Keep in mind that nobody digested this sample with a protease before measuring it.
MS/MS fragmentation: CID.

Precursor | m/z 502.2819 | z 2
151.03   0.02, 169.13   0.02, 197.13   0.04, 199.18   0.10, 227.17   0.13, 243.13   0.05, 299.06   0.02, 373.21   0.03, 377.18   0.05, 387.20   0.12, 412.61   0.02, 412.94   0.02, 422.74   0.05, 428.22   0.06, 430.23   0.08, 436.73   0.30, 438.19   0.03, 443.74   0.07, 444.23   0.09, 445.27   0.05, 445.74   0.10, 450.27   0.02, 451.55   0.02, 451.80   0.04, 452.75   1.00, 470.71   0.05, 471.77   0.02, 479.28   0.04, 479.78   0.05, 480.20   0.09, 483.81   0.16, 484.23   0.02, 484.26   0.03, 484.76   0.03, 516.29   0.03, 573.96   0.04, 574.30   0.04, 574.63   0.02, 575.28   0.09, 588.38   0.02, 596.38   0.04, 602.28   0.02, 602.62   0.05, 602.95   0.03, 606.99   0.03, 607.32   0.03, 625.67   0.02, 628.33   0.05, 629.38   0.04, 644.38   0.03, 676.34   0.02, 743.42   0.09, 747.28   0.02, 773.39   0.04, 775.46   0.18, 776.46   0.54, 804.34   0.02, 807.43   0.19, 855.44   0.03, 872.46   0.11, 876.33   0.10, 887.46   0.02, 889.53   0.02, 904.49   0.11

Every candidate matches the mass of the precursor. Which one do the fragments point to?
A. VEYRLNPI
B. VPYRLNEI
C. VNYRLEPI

B, VPYRLNEI. Count the b and y ions that match: 5 for A, 10 for B and 5 for C.

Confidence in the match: 99%
What each peak is:
- y7(2+), 452.75
- b7(2+), 436.73
- y6, 807.43
- b7, 872.46
- y7, 904.49
- b6, 743.42
- y7-17(2+), 444.23
- y7-18(2+), 443.74
- b7-17(2+), 428.22
- y2-18, 243.13
- b2, 197.13
- int(PYRLNE), 773.39
- b5, 629.38
- y5, 644.38
- b4, 516.29
- b7-17, 855.44
- a2, 169.13
- y7-17, 887.46